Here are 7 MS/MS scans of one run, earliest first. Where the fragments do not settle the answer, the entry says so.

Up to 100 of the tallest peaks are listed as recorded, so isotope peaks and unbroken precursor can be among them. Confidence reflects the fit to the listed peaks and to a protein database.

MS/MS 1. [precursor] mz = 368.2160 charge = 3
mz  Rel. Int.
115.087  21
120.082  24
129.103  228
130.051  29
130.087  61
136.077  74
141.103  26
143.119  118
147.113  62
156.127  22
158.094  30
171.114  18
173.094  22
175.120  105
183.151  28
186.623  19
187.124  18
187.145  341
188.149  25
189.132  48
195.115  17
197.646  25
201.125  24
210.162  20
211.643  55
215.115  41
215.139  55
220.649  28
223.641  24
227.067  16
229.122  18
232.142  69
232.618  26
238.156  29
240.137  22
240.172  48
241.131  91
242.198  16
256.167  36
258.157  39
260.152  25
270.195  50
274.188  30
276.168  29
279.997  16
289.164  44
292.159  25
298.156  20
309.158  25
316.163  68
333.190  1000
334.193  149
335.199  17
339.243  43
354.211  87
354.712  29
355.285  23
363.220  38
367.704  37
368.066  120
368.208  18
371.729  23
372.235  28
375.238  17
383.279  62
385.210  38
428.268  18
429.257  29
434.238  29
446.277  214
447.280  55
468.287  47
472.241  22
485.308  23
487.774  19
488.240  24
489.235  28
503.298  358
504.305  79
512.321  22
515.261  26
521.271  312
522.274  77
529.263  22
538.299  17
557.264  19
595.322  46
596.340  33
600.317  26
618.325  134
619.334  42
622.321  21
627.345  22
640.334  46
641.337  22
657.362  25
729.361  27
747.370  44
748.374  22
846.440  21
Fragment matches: none
First choice: none found

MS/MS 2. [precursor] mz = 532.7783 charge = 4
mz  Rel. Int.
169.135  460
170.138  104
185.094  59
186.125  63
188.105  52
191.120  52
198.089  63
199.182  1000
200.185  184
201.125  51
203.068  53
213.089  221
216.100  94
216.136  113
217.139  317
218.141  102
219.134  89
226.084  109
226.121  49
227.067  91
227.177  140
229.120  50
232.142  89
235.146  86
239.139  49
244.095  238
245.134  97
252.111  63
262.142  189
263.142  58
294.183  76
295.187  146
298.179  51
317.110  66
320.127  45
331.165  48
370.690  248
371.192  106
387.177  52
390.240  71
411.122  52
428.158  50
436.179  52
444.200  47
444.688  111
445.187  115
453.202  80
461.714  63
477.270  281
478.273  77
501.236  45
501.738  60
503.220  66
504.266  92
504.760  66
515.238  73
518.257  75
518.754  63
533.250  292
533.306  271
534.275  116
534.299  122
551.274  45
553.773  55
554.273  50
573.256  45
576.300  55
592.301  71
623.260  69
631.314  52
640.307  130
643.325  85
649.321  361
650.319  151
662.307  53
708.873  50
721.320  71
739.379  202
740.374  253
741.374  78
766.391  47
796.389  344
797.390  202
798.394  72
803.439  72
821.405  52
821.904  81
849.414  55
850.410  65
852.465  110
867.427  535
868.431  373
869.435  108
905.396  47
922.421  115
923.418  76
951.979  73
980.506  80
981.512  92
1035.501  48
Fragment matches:
* 199.182 = a2
* 867.427 = y8
* 868.431 = y8 isotope
* 649.321 = y6
* 796.389 = y7
* 477.270 = y4
* 797.390 = y7 isotope
* 262.142 = y2
* 200.185 = a2 isotope
* 650.319 = y6 isotope
* 227.177 = b2
* 869.435 = y8 2nd isotope
* 981.512 = y9 isotope
* 821.904 = y14-NH3++ isotope
* 980.506 = y9
* 478.273 = y4 isotope
* 798.394 = y7 2nd isotope
* 592.301 = y5
* 390.240 = y3
* 850.410 = y8-NH3
* 501.738 = b8-H2O++
* 849.414 = y8-H2O
* 631.314 = y6-H2O
* 821.405 = y14-NH3++
* 708.873 = y12++
* 239.139 = y4++
* 331.165 = int(DSK)
* 551.274 = b14+++
* 320.127 = int(FGD)
First choice: LIDQQNH(+57.02)NKIAFGDSKDK, 45%; else LIDQQNHNK(+57.02)IAFGDSKDK, 25%; else anything else, 30%

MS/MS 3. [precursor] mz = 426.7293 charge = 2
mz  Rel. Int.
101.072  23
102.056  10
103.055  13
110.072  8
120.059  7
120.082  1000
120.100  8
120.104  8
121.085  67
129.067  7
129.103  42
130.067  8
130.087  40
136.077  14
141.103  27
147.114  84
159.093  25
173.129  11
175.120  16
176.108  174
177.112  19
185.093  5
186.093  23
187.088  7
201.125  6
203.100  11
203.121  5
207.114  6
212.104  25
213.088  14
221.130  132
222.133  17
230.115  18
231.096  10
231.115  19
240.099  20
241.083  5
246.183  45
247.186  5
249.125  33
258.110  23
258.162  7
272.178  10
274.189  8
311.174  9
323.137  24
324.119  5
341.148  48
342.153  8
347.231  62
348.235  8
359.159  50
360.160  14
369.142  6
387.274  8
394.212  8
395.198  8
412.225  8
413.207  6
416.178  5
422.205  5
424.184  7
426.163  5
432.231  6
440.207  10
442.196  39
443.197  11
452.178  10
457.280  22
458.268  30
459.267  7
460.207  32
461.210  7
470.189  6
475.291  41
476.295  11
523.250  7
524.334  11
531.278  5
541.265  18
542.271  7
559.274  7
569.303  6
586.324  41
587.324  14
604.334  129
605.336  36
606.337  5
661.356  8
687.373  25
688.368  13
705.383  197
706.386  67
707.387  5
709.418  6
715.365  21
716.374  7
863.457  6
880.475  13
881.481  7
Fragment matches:
* 120.082 = imm F
* 705.383 = y6
* 221.130 = a2
* 604.334 = y5
* 147.114 = y1
* 121.085 = imm F isotope
* 706.386 = y6 isotope
* 347.231 = y3
* 359.159 = int(TEQ)
* 341.148 = int(TEQ-H2O)
* 246.183 = y2
* 129.103 = y1-H2O
* 475.291 = y4
* 586.324 = y5-H2O
* 130.087 = y1-NH3
* 605.336 = y5 isotope
* 249.125 = b2
* 460.207 = int(TEQT)
* 458.268 = y4-NH3
* 212.104 = int(QT-H2O)
* 687.373 = y6-H2O
* 101.072 = imm Q
* 258.110 = int(EQ)
* 457.280 = y4-H2O
* 240.099 = int(EQ-H2O)
* 231.115 = b2-H2O
* 230.115 = int(QT)
* 222.133 = a2 isotope
* 587.324 = y5-H2O isotope
* 360.160 = int(TEQ) isotope
* 173.129 = int(TV-CO)
* 476.295 = y4 isotope
* 102.056 = imm E
* 348.235 = y3 isotope
* 342.153 = int(TEQ-H2O) isotope
* 461.210 = int(TEQT) isotope
* 459.267 = y4-NH3 isotope
* 201.125 = int(TV)
* 707.387 = y6 2nd isotope
* 247.186 = y2 isotope
* 606.337 = y5 2nd isotope
First choice: FTEQTVK, 99%
Bonds covered: 6 of 6

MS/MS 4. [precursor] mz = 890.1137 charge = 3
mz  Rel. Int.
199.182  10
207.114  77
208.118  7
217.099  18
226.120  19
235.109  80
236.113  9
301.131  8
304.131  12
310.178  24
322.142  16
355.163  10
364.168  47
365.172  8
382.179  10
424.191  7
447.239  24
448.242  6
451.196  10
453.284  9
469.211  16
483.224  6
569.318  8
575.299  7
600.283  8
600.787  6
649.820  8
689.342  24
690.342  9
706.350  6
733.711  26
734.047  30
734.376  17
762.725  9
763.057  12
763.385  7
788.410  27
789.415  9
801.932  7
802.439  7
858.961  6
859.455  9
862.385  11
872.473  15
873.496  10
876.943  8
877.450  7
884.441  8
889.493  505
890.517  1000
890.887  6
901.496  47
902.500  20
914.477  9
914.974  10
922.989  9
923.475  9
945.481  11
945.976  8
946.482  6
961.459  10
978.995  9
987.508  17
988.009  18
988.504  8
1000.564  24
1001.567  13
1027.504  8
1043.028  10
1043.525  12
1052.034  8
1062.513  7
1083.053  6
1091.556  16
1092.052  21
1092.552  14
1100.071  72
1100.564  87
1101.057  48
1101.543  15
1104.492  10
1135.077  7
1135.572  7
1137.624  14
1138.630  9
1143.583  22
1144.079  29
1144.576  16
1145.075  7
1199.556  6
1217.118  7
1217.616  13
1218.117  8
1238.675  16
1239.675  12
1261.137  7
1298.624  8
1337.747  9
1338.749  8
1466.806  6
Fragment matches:
* 1100.564 = y18++ isotope
* 235.109 = b2
* 207.114 = a2
* 1100.071 = y18++
* 1101.057 = y18++ 2nd isotope
* 364.168 = b3-H2O
* 901.496 = y7
* 1144.079 = y19++ isotope
* 788.410 = y6
* 447.239 = y3
* 689.342 = y5
* 1000.564 = y8
* 310.178 = y2
* 1143.583 = y19++
* 1092.052 = y18-NH3++ isotope
* 902.500 = y7 isotope
* 226.120 = int(PQ)
* 988.009 = y16++ isotope
* 217.099 = b2-H2O
* 987.508 = y16++
* 1144.576 = y19++ 2nd isotope
* 1238.675 = y10
* 1091.556 = y18-NH3++
* 469.211 = b4
* 322.142 = int(SFS)
* 1137.624 = y9
* 1092.552 = y18-NH3++ 2nd isotope
* 1217.616 = y20++ isotope
* 1001.567 = y8 isotope
* 304.131 = int(SFS-H2O)
* 1239.675 = y10 isotope
* 763.057 = y19+++ isotope
* 1043.525 = y17-NH3++ isotope
* 451.196 = b4-H2O
* 1043.028 = y17-NH3++
* 382.179 = b3
* 355.163 = int(PQE)
* 914.974 = y15-NH3++ isotope
* 762.725 = y19+++
* 1337.747 = y11
* 978.995 = y16-NH3++
* 690.342 = y5 isotope
* 236.113 = b2 isotope
* 914.477 = y15-NH3++
* 789.415 = y6 isotope
* 1138.630 = y9 isotope
* 922.989 = y15++
* 859.455 = y14++ isotope
* 1218.117 = y20++ 2nd isotope
* 301.131 = int(HY)
* 988.504 = y16++ 2nd isotope
* 365.172 = b3-H2O isotope
* 569.318 = y9++
* 1338.749 = y11 isotope
* 763.385 = y19+++ 2nd isotope
* 802.439 = y13++ isotope
* 1135.077 = y19-NH3++
* 1217.118 = y20++
* 801.932 = y13++
* 208.118 = a2 isotope
* 1145.075 = y19++ 3rd isotope
* 1135.572 = y19-NH3++ isotope
* 575.299 = y4
* 858.961 = y14++
* 448.242 = y3 isotope
* 483.224 = int(PQEQ)
First choice: FSFSPQEQNHQVTHVIVNQHYK picked at isotope +1, 99%
Bonds covered: 17 of 21

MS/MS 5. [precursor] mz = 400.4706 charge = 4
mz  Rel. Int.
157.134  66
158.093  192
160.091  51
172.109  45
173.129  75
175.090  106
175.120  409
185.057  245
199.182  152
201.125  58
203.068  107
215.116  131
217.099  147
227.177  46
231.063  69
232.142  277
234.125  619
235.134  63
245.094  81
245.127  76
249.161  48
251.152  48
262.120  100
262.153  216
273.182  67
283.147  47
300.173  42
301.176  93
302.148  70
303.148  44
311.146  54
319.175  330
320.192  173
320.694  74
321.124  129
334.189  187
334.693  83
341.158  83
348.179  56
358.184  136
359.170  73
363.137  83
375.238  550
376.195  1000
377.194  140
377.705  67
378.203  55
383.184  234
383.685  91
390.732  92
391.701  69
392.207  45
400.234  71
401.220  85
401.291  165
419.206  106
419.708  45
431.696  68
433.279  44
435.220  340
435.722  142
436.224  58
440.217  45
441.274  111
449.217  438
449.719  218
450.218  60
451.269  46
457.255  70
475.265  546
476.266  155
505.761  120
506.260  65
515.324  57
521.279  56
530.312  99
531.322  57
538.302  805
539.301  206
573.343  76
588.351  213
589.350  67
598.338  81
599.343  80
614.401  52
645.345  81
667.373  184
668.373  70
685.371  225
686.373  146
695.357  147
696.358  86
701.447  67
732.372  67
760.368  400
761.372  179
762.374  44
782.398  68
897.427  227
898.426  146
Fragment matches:
* 376.195 = y4
* 475.265 = y5
* 449.217 = b7++
* 175.120 = y1
* 760.368 = b6
* 319.175 = y3
* 232.142 = y2
* 897.427 = b7
* 449.719 = b7++ isotope
* 588.351 = y6
* 158.093 = y1-NH3
* 761.372 = b6 isotope
* 476.266 = y5 isotope
* 898.426 = b7 isotope
* 358.184 = y4-H2O
* 215.116 = y2-NH3
* 505.761 = b8++
* 203.068 = a2
* 530.312 = int(YRPL)
* 359.170 = y4-NH3
* 302.148 = y3-NH3
* 457.255 = y5-H2O
* 231.063 = b2
* 589.350 = y6 isotope
* 732.372 = a6
* 506.260 = b8++ isotope
* 450.218 = b7++ 2nd isotope
* 160.091 = y3++
* 440.217 = b7-H2O++
* 762.374 = b6 2nd isotope
First choice: DDYRPLHLIVGSGR picked at isotope +1, 99%
Bonds covered: 9 of 13

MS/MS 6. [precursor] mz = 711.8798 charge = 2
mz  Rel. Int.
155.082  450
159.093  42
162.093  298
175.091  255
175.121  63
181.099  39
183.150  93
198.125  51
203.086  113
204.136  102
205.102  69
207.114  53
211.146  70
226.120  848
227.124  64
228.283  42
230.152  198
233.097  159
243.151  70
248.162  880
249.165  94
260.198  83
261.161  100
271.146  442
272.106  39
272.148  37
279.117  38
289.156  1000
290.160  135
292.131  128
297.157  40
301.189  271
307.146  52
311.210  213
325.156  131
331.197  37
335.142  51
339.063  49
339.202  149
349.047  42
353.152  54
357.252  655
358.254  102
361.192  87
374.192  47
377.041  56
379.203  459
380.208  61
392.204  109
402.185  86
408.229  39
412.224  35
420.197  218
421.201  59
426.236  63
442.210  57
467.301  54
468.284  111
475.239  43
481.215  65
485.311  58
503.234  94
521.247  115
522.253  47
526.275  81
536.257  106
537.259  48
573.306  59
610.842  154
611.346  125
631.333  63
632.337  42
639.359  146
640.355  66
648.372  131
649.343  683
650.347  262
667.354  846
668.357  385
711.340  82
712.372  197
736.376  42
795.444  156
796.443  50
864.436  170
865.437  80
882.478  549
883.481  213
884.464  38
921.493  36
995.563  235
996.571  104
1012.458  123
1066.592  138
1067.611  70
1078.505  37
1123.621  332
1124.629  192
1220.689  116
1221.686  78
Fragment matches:
* 226.120 = int(APG)
* 357.252 = y3
* 882.478 = y7
* 1123.621 = y10
* 175.091 = a2
* 995.563 = y8
* 883.481 = y7 isotope
* 1124.629 = y10 isotope
* 795.444 = y6
* 610.842 = y11++
* 339.202 = int(QPL)
* 1066.592 = y9
* 648.372 = y5
* 611.346 = y11++ isotope
* 203.086 = b2
* 468.284 = y4-NH3
* 536.257 = int(FYQP)
* 996.571 = y8 isotope
* 358.254 = y3 isotope
* 260.198 = y2
* 227.124 = int(APG) isotope
* 426.236 = int(PGALS)
* 573.306 = int(PGALSF)
* 485.311 = y4
* 467.301 = y4-H2O
* 796.443 = y6 isotope
* 537.259 = int(FYQP) isotope
* 297.157 = int(APGA)
First choice: MAPGALSFYQPLK, 99%
Bonds covered: 10 of 12

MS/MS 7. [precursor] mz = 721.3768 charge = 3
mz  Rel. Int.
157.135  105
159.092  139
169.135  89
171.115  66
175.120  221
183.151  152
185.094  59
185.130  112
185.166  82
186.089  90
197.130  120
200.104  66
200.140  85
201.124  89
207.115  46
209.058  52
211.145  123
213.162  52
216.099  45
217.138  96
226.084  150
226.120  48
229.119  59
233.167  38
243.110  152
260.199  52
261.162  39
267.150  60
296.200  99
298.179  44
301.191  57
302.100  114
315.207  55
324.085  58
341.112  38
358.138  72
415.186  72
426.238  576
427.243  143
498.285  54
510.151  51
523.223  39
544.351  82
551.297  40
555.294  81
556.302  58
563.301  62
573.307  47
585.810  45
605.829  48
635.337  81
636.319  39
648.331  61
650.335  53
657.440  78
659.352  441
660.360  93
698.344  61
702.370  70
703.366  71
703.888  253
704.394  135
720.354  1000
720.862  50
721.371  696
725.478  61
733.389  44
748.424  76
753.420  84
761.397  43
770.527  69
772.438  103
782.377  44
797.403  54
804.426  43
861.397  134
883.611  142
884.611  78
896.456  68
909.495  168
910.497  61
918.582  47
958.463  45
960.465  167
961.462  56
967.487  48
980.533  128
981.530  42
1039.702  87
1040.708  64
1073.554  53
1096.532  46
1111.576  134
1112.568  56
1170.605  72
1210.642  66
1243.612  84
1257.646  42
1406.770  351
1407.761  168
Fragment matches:
* 659.352 = y7
* 1406.770 = y14
* 703.888 = y14++
* 175.120 = y1
* 1407.761 = y14 isotope
* 909.495 = y9
* 243.110 = b2
* 226.084 = b2-NH3
* 427.243 = int(PVVM)
* 704.394 = y14++ isotope
* 1111.576 = y11
* 980.533 = y10
* 302.100 = int(DAD)
* 772.438 = y8
* 296.200 = int(VPV)
* 660.360 = y7 isotope
* 753.420 = y15++
* 635.337 = int(PVVMAH)
* 358.138 = b3
* 415.186 = int(DADI)
* 1210.642 = y12
* 910.497 = y9 isotope
* 605.829 = y12++
* 226.120 = int(PAG)
* 981.530 = y10 isotope
* 341.112 = b3-NH3
First choice: NQDADIVPVVMAHLPAGTSAR, 99%
Bonds covered: 11 of 20

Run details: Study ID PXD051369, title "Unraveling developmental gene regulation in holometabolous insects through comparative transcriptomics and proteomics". The sample was sourced from Bombyx mori. Sample conditions: material: whole animal; time: egg, freshly laid (white); stage: egg. The peptides come from proteins digested with trypsin. MS2 spectra: HCD, acquired on Orbitrap Exploris 480.